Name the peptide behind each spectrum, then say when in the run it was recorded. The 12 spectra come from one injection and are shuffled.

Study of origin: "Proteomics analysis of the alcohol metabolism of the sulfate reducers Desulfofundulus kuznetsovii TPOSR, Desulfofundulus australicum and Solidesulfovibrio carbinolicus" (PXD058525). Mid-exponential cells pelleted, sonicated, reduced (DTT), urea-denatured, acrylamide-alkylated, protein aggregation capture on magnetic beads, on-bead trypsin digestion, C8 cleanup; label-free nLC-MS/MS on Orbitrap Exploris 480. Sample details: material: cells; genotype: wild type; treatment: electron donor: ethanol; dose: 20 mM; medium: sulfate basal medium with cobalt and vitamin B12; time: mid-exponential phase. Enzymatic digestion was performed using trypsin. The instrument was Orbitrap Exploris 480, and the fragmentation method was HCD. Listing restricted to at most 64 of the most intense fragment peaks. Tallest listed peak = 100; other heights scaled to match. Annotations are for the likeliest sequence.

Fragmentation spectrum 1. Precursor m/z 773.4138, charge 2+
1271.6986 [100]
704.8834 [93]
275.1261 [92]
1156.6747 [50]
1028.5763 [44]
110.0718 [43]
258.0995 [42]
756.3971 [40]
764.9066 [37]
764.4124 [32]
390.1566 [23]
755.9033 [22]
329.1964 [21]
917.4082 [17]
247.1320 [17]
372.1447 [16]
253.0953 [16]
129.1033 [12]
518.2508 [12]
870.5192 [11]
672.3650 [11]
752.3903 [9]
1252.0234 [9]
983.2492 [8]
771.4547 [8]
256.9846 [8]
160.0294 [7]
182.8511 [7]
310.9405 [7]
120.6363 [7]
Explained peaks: imm H at 110.0718, a2 at 247.1320, int(HD) at 253.0953, b2 at 275.1261, y3 at 329.1964, b3-H2O at 372.1447, b3 at 390.1566, b4 at 518.2508, y6 at 672.3650, y13^2 at 704.8834, precursor-H2O^2 at 764.4124, precursor-NH3^2 at 764.9066, y8 at 870.5192, y10 at 1028.5763, y11 at 1156.6747, y12 at 1271.6986
Assignment: HHDKGTVVTIEGPR (0.99)
tR = 8.9 min

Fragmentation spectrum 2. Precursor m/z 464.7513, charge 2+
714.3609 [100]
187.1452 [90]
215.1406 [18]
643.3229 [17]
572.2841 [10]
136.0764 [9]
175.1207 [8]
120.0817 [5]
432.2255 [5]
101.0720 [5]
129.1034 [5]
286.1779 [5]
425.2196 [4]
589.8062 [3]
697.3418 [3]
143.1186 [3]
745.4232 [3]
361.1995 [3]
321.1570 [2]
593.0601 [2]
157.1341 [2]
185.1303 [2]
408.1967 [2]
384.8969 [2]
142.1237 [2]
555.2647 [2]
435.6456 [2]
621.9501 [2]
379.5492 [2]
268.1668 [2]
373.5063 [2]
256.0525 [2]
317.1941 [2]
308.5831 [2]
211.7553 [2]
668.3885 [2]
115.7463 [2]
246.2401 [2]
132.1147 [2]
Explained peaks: imm F at 120.0817, imm Y at 136.0764, int(IA-CO) at 157.1341, y1 at 175.1207, int(IA) at 185.1303, a2 at 187.1452, b2 at 215.1406, b3-H2O at 268.1668, b3 at 286.1779, y2-NH3 at 321.1570, y3 at 425.2196, y4-NH3 at 555.2647, y4 at 572.2841, y5 at 643.3229, y6-NH3 at 697.3418, y6 at 714.3609
Assignment: TIAAFSYR (0.99)
tR = 22.5 min

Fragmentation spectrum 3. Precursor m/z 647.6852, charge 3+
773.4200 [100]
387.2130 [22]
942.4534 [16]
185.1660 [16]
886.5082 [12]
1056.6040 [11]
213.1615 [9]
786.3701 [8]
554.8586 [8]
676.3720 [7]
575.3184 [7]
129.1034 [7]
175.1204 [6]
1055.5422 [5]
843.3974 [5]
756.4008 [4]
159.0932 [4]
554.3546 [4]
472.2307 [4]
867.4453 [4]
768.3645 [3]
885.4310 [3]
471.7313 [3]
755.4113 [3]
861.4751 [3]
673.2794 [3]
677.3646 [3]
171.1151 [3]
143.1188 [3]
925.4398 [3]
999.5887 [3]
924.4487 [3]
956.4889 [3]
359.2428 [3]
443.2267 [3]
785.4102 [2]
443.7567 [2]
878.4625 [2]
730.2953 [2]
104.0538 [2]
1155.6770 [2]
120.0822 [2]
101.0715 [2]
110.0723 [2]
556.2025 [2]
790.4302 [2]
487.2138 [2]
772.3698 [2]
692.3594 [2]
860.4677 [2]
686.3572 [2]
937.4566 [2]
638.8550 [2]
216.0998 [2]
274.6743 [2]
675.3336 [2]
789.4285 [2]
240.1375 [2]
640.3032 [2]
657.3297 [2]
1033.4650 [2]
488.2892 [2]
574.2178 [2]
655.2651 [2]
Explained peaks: imm Q at 101.0715, int(GI-CO) at 143.1188, int(GI) at 171.1151, y1 at 175.1204, a2 at 185.1660, b2 at 213.1615, int(SQ) at 216.0998, y3 at 359.2428, y7^2 at 387.2130, y8^2 at 443.7567, y4 at 488.2892, y5 at 575.3184, b7-H2O at 640.3032, y6 at 676.3720, y7-H2O at 755.4113, y7-NH3 at 756.4008, b8-H2O at 768.3645, y7 at 773.4200, b8 at 786.3701, b9 at 885.4310, y8 at 886.5082, b10-H2O at 924.4487, b10-NH3 at 925.4398, b10 at 942.4534, y9 at 999.5887, b11 at 1055.5422, y10 at 1056.6040, y11 at 1155.6770
Assignment: VIADDGSQVGIIPTSEALR (0.99)
tR = 28.7 min

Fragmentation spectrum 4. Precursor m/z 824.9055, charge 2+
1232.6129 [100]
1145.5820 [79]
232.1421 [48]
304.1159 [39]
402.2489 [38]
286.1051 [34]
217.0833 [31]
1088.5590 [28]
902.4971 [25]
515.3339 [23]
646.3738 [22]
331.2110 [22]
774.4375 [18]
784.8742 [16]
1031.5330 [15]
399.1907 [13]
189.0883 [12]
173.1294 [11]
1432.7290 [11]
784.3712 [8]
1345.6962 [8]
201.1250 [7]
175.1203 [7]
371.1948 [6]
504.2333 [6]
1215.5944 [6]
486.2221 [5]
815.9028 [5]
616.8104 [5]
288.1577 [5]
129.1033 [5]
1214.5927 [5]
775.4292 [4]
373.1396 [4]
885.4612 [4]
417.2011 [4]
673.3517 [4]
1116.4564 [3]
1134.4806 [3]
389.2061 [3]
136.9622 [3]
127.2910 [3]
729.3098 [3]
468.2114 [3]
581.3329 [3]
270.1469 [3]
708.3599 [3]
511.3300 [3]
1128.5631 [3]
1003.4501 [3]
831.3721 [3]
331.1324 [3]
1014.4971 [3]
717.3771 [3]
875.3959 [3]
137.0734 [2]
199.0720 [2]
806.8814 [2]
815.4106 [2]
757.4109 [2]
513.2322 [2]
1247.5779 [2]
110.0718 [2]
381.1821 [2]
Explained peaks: int(SL-CO) at 173.1294, y1 at 175.1203, a2 at 189.0883, b2-H2O at 199.0720, int(SL) at 201.1250, b2 at 217.0833, y2 at 232.1421, int(SLS-H2O) at 270.1469, b3-H2O at 286.1051, int(SLS) at 288.1577, b3 at 304.1159, y3 at 331.2110, a4 at 389.2061, b4-H2O at 399.1907, y4 at 402.2489, b4 at 417.2011, b5-H2O at 486.2221, b5 at 504.2333, y5 at 515.3339, y12^2 at 616.8104, y6 at 646.3738, y13^2 at 673.3517, y14-NH3^2 at 708.3599, b8-H2O at 729.3098, y7-NH3 at 757.4109, y7 at 774.4375, precursor-H2O^2 at 815.9028, y8-NH3 at 885.4612, y8 at 902.4971, y9 at 1031.5330, y10 at 1088.5590, y11-NH3 at 1128.5631, b11 at 1134.4806, y11 at 1145.5820, y12-H2O at 1214.5927, y12-NH3 at 1215.5944, y12 at 1232.6129, y13 at 1345.6962, y14 at 1432.7290
Assignment: SESLSGGEQQMLAVGR (0.99)
tR = 24.3 min

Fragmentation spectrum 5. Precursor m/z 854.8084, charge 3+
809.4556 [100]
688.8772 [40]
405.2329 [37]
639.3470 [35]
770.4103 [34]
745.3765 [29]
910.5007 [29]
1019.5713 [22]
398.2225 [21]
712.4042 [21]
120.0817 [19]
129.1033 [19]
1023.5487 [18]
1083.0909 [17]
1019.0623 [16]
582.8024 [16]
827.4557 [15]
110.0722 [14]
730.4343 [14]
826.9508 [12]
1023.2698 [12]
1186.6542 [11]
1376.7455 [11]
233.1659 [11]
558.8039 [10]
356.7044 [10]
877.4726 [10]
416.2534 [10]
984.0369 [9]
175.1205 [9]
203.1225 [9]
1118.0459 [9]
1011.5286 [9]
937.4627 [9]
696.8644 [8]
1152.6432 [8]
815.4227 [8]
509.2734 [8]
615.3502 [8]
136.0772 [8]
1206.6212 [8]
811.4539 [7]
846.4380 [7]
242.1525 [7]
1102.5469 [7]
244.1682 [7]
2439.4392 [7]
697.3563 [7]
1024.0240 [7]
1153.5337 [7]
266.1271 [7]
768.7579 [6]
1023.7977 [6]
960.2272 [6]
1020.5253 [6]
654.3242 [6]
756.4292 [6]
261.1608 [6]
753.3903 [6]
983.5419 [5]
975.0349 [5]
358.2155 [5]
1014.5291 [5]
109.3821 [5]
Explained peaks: imm H at 110.0722, imm F at 120.0817, imm Y at 136.0772, y1 at 175.1205, a2 at 233.1659, b2 at 261.1608, int(HQ) at 266.1271, y6^2 at 356.7044, b3 at 398.2225, y7^2 at 405.2329, b11^2 at 582.8024, y5 at 615.3502, b12^2 at 639.3470, b13^2 at 688.8772, y6 at 712.4042, b14^2 at 770.4103, y7 at 809.4556, b15^2 at 826.9508, b15^2+i at 827.4557, b16^2 at 877.4726, y8 at 910.5007, y18-NH3^2 at 975.0349, y18^2 at 983.5419, y18^2+i at 984.0369, b19-NH3^2 at 1014.5291, y19^2 at 1019.0623, y19^2+i at 1019.5713, y20^2 at 1083.0909, y10 at 1186.6542, b13 at 1376.7455
Assignment: FLHQAGGRPEALVYLTPPPELTR (0.99)
tR = 29.3 min

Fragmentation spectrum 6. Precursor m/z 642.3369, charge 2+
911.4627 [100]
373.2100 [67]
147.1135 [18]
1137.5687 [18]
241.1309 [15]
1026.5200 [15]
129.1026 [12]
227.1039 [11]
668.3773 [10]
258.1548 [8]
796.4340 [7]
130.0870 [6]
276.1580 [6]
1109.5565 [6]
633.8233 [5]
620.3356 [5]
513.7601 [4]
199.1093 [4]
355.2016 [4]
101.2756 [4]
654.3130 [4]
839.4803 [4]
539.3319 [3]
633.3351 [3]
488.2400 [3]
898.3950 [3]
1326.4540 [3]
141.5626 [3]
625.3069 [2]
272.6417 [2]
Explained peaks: y1-H2O at 129.1026, y1-NH3 at 130.0870, y1 at 147.1135, int(PE-CO) at 199.1093, int(PE) at 227.1039, b2-NH3 at 241.1309, b2 at 258.1548, y2 at 276.1580, y3-H2O at 355.2016, y3 at 373.2100, y4 at 488.2400, y9^2 at 513.7601, b5 at 539.3319, precursor-H2O^2 at 633.3351, precursor-NH3^2 at 633.8233, int(PLAEQD) at 654.3130, b6 at 668.3773, b7 at 796.4340, b8 at 911.4627, y9 at 1026.5200, a10 at 1109.5565, b10 at 1137.5687
Assignment: TRPLAEQDPEK (0.99)
tR = 7.4 min

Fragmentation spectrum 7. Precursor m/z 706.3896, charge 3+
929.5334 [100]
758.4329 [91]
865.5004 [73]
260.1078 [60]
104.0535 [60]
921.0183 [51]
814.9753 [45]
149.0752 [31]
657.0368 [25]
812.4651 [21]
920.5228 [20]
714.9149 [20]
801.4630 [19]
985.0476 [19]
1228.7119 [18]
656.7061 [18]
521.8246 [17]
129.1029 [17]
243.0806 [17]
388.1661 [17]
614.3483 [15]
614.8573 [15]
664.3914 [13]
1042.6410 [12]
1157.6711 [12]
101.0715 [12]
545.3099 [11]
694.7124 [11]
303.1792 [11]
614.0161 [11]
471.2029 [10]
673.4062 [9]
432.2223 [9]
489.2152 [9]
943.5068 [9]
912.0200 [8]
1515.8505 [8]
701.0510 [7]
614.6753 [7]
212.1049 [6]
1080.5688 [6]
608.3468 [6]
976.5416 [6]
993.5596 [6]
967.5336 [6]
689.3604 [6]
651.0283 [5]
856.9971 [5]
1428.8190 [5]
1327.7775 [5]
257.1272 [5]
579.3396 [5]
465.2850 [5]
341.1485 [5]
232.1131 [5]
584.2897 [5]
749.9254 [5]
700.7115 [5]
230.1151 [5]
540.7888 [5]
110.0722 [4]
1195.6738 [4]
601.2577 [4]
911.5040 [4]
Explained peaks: imm Q at 101.0715, imm M at 104.0535, int(QT-H2O) at 212.1049, int(QT) at 230.1151, a2 at 232.1131, b2-NH3 at 243.0806, int(QQ) at 257.1272, b2 at 260.1078, y3 at 303.1792, b3 at 388.1661, y4 at 432.2223, y8^2 at 465.2850, b4-H2O at 471.2029, b4 at 489.2152, y9^2 at 521.8246, y5 at 545.3099, y10^2 at 579.3396, b5-H2O at 584.2897, y11^2 at 614.8573, y12^2 at 664.3914, y6 at 673.4062, precursor-NH3^3 at 700.7115, precursor-NH3^3+i at 701.0510, y13^2 at 714.9149, y14-NH3^2 at 749.9254, y14^2 at 758.4329, y7 at 801.4630, y15^2 at 814.9753, y16^2 at 865.5004, y17-H2O^2 at 920.5228, y17-NH3^2 at 921.0183, y17^2 at 929.5334, b17^2 at 943.5068, y18-NH3^2 at 985.0476, y18^2 at 993.5596, y9 at 1042.6410, y10 at 1157.6711, y11 at 1228.7119, y12 at 1327.7775, y13 at 1428.8190, y14 at 1515.8505
Assignment: MQQTISTVADIKQKIEAGR (0.99)
tR = 25.4 min

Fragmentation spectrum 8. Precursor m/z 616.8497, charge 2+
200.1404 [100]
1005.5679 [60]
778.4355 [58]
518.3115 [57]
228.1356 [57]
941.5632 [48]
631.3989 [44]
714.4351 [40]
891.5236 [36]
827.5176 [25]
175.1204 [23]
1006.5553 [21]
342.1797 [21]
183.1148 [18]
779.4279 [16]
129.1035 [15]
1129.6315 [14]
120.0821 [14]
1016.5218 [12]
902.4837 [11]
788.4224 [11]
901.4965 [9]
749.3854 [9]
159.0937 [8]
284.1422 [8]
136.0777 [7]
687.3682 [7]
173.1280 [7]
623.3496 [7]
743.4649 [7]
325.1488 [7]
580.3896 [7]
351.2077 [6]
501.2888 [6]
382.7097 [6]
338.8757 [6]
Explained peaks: imm F at 120.0821, y1 at 175.1204, a2 at 200.1404, b2 at 228.1356, b3-NH3 at 325.1488, b3 at 342.1797, y4-NH3 at 501.2888, y4 at 518.3115, y5 at 631.3989, y6-CH4SO at 714.4351, y6 at 778.4355, y7-CH4SO at 827.5176, y7 at 891.5236, y8-CH4SO at 941.5632, y8 at 1005.5679
Assignment: NLNIM[Oxidation]LPFVR (0.99)
tR = 36.9 min

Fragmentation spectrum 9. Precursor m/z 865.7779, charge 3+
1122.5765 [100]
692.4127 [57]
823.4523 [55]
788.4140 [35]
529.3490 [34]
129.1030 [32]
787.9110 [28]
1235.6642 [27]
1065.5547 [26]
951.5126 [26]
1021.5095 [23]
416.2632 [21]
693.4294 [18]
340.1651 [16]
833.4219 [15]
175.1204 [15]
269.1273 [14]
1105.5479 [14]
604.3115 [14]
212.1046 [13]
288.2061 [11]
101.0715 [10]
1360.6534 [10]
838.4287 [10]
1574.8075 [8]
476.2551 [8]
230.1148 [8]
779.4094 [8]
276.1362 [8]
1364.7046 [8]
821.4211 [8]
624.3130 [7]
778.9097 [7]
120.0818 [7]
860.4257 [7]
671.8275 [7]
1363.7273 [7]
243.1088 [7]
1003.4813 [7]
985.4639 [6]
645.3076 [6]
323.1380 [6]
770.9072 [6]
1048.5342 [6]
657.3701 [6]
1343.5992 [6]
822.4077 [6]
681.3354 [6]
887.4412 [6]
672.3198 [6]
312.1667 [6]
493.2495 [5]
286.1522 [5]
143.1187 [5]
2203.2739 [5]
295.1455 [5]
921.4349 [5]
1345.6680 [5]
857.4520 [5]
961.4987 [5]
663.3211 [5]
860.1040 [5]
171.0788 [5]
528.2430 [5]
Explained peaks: imm Q at 101.0715, imm F at 120.0818, y1 at 175.1204, int(PN) at 212.1046, b4-NH3^2 at 230.1148, int(NQ) at 243.1088, int(PNG) at 269.1273, int(FQ) at 276.1362, y2 at 288.2061, int(PNGA) at 340.1651, y3 at 416.2632, b4 at 476.2551, y4 at 529.3490, b5 at 604.3115, b12^2 at 645.3076, b13-H2O^2 at 671.8275, b13-NH3^2 at 672.3198, y5 at 692.4127, y14-NH3^2 at 779.4094, y14^2 at 787.9110, y14^2+i at 788.4140, y6 at 823.4523, b7 at 833.4219, y15^2 at 838.4287, precursor-NH3^3 at 860.1040, y7 at 951.5126, b9-H2O at 1003.4813, b9 at 1021.5095, y8-NH3 at 1048.5342, y8 at 1065.5547, y9-NH3 at 1105.5479, y9 at 1122.5765, y10 at 1235.6642, b13 at 1360.6534, y12 at 1363.7273, y14 at 1574.8075
Assignment: AEKFQTQSTPNGALGNQMYLQLR (0.99)
tR = 27.5 min

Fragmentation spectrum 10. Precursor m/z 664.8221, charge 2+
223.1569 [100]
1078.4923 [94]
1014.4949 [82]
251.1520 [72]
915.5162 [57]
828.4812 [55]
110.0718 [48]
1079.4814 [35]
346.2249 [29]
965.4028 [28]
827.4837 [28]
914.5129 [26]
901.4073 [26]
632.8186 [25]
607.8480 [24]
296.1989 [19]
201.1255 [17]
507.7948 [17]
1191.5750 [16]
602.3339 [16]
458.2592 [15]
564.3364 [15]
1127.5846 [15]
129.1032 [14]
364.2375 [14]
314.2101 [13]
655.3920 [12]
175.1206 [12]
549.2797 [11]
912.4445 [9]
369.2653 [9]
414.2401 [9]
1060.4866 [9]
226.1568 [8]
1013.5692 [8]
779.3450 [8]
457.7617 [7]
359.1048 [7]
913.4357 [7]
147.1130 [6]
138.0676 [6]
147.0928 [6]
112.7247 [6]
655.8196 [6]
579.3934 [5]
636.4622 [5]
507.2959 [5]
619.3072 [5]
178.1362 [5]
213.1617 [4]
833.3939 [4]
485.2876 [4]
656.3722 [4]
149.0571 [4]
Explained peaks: imm H at 110.0718, y1 at 175.1206, a2 at 223.1569, b2 at 251.1520, b3-H2O at 346.2249, b3 at 364.2375, y5-CH4SO at 485.2876, y5 at 549.2797, precursor-CH4SO^2 at 632.8186, precursor-H2O^2 at 655.8196, y7 at 779.3450, b8-H2O at 833.3939, y9-CH4SO at 901.4073, y9 at 965.4028, y10-CH4SO at 1014.4949, y10-H2O at 1060.4866, y10 at 1078.4923, b10-H2O at 1079.4814, y11-CH4SO at 1127.5846, y11 at 1191.5750
Assignment: HILGEDDAM[Oxidation]VGR (0.99)
Probably co-isolated: ISIVSPKPQTTR, 2+, precursor 663.90. Ions: b2 at 201.1255, b3 at 314.2101, y5 at 602.3339, y7 at 827.4837, y8 at 914.5129
tR = 13.1 min

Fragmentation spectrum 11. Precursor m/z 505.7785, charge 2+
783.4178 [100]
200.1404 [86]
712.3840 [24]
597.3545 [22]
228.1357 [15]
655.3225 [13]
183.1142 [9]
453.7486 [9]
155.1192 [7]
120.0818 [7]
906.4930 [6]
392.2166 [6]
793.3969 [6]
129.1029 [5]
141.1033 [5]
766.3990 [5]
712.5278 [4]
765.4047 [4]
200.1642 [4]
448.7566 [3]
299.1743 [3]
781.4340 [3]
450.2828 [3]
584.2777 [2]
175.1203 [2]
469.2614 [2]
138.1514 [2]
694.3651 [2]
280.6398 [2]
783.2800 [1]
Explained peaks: imm F at 120.0818, y1-H2O at 129.1029, a2 at 200.1404, b2 at 228.1357, b3 at 299.1743, y6^2 at 392.2166, y7^2 at 448.7566, y3 at 450.2828, y4 at 597.3545, y5-H2O at 694.3651, y5 at 712.3840, y6-H2O at 765.4047, y6-NH3 at 766.3990, y6 at 783.4178
Assignment: NIADFFRK (0.99)
tR = 27.1 min

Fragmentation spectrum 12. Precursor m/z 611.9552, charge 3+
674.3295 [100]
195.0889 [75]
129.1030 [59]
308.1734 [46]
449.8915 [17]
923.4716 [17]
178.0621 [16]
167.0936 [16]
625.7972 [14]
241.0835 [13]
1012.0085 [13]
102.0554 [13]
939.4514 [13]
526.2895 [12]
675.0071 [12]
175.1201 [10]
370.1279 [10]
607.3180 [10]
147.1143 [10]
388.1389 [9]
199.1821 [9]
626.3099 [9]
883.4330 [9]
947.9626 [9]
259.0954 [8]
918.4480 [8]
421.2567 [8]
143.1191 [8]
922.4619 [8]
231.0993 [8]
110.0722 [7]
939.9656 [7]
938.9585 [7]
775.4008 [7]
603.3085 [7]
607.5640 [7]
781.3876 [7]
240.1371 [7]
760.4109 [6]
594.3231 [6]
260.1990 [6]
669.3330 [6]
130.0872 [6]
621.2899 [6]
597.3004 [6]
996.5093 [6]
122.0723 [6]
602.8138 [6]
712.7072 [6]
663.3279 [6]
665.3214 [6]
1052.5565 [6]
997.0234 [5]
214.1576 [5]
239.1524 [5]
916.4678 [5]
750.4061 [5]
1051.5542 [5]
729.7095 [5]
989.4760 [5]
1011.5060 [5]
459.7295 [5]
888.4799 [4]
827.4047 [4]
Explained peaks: a1 at 102.0554, imm H at 110.0722, y1 at 175.1201, a2 at 231.0993, b2-H2O at 241.0835, b2 at 259.0954, b3-H2O at 370.1279, b3 at 388.1389, y7^2 at 459.7295, y10^2 at 597.3004, y11^2 at 625.7972, y12-H2O^2 at 665.3214, y12^2 at 674.3295, y6 at 781.3876, y7 at 918.4480, y8 at 989.4760
Assignment: EEEVPGGFAHDEKAYR (0.99)
tR = 15.3 min